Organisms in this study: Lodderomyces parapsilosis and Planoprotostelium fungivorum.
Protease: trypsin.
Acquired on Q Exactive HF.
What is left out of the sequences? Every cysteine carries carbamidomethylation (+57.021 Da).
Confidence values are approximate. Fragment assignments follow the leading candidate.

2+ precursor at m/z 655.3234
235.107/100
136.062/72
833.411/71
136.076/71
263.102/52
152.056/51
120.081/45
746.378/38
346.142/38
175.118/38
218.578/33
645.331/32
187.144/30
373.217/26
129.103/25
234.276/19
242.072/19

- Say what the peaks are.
  120.08 is immonium F, 175.12 is y1, 235.11 is a2, 263.10 is b2, 346.14 is b3-H2O, 373.22 is y3, 645.33 is y6, 746.38 is y7, 833.41 is y8

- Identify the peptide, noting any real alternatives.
  DFTLSTSGQPTR, high, 99%

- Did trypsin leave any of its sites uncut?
  Count: 0.

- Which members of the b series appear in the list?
  b2.

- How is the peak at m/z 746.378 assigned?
  The ion y7 gives the peak at m/z 746.378; it corresponds to the last 7 residues (TSGQPTR), charge 1+.

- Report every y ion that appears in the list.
  y1, y3, y6, y7 and y8.